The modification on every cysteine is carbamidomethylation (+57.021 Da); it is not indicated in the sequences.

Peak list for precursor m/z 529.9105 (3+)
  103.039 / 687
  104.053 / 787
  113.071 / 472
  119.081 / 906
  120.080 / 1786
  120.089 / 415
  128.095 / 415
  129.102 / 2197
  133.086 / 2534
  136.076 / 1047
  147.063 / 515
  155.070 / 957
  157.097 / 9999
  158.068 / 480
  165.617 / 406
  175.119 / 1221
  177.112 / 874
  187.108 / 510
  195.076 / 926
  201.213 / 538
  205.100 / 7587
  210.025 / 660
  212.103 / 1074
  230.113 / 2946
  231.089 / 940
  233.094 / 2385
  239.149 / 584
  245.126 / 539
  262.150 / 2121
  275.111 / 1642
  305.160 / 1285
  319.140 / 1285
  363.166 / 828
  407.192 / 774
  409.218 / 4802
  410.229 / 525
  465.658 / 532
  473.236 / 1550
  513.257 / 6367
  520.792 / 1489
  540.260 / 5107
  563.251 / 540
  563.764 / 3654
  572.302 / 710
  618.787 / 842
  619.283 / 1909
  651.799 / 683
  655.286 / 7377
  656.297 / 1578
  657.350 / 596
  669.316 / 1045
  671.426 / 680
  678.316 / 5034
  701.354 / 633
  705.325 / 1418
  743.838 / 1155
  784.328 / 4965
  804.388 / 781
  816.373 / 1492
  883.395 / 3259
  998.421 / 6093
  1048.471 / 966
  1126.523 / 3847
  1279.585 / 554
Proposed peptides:
* TMTQKDVEDMFSR: 99%
Modified residues: none | Formula: C65H106N18O24S2 | Share of listed intensity explained: 62% | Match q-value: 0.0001 | From protein: ELAV-like protein 1 (ELAVL1, Q15717) | Location: 116-128 | Stretches of unproven order: T3-Q4
Matched peaks: 104.053 imm(M); 120.080 imm(F); 175.119 y1; 205.100 a2; 212.103 int TQ-H2O; 230.113 int TQ; 233.094 b2; 245.126 y2-NH3; 262.150 y2; 319.140 y5-H2O 2+; 409.218 y3; 473.236 int TQKD; 540.260 y4; 563.764 y9 2+; 618.787 y10-H2O 2+; 619.283 y10-NH3 2+; 655.286 y5; 669.316 y11-H2O 2+; 678.316 y11 2+; 705.325 b6; 743.838 y12 2+; 784.328 y6; 804.388 b7; 883.395 y7; 998.421 y8; 1048.471 b9; 1126.523 y9

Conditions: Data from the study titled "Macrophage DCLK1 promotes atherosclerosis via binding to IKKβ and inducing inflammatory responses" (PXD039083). Organism(s): Homo sapiens. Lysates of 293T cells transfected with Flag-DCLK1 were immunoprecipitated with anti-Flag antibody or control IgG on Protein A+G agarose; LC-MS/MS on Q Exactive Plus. Conditions of this sample: strain: HEK293T; material: cell lysate immunoprecipitate; genotype: Flag-DCLK1 overexpression; extract: co-immunoprecipitation. Proteins were cut into peptides with trypsin. MS2 spectra: HCD, acquired on Q Exactive Plus.